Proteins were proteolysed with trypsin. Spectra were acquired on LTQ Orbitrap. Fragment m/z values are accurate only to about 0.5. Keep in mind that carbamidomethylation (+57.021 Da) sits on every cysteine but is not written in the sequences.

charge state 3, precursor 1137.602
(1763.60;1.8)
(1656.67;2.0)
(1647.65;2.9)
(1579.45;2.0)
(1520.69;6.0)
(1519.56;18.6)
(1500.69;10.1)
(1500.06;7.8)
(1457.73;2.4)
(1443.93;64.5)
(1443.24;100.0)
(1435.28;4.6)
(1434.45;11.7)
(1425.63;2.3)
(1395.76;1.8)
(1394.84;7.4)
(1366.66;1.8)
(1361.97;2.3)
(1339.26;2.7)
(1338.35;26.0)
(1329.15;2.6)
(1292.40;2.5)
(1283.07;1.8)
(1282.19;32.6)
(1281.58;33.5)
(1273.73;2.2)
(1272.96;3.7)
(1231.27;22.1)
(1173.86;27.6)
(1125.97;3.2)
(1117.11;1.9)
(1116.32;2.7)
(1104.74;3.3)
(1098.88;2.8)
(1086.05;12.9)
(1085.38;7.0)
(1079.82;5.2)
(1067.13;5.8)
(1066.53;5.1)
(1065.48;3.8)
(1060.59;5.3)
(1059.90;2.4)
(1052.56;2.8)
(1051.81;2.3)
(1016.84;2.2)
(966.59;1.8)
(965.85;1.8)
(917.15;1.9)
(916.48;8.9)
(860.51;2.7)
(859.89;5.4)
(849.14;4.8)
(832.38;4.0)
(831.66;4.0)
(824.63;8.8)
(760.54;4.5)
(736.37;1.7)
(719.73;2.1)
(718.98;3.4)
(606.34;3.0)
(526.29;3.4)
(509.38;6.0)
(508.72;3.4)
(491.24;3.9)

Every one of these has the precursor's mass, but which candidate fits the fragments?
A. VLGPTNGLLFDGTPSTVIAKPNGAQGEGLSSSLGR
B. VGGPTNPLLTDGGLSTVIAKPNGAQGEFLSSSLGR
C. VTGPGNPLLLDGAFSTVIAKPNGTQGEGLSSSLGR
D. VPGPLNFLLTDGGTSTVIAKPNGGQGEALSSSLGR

It is B, VGGPTNPLLTDGGLSTVIAKPNGAQGEFLSSSLGR.

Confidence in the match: near certain
Assigned peaks: 526.29 -> b6, 736.37 -> b8, 760.54 -> y15²⁺, 824.63 -> y16²⁺, 832.38 -> b9-NH3, 859.89 -> y17²⁺, 916.48 -> y18²⁺, 1016.84 -> y20²⁺, 1052.56 -> y10, 1065.48 -> b11, 1086.05 -> y33³⁺, 1116.32 -> b24²⁺, 1173.86 -> y24²⁺, 1231.27 -> y25²⁺, 1281.58 -> y26²⁺, 1338.35 -> y27²⁺, 1434.45 -> y29-H2O²⁺, 1443.24 -> y29²⁺, 1500.69 -> y30²⁺, 1519.56 -> y15, 1520.69 -> y15 isotope